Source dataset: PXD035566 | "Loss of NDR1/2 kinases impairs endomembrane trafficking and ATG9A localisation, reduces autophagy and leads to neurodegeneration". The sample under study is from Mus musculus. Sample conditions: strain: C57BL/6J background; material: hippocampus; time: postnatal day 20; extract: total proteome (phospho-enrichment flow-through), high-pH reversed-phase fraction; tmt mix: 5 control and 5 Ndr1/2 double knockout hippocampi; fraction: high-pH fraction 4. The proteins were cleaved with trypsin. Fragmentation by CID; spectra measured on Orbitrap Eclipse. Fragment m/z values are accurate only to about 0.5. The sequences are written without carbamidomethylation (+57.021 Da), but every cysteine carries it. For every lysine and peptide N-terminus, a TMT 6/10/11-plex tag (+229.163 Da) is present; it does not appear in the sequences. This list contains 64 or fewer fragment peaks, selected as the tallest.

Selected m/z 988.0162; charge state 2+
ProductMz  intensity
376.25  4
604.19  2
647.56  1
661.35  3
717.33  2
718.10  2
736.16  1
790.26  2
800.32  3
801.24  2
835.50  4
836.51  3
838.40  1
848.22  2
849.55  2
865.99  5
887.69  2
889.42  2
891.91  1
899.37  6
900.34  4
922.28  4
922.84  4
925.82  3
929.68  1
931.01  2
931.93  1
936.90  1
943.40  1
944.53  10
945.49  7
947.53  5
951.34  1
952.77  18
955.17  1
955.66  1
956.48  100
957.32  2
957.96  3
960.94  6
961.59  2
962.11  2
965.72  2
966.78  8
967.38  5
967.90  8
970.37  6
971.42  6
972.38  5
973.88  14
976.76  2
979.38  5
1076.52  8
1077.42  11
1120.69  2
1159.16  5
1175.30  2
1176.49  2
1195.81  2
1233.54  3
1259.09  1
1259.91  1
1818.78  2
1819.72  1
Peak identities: b7-NH3 (944.53); b8 (1076.52); b7-NH3 13C (945.49); y6 (899.37); y6 13C (900.34); y1 (376.25); y5 (800.32); b7 (961.59); b5 (717.33); y5 13C (801.24)
Best match: ETSGLMLDVGGYM[+15.9949]K (good)
Elemental formula: C80[13C]8H145N17[15N]2O27S2; Calculated mass: 1974.0208 Da; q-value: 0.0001; From protein: Phospholysine phosphohistidine inorganic pyrophosphate phosphatase (Lhpp, Q9D7I5); Protein positions: 161-174; Observed mass: 1974.018 Da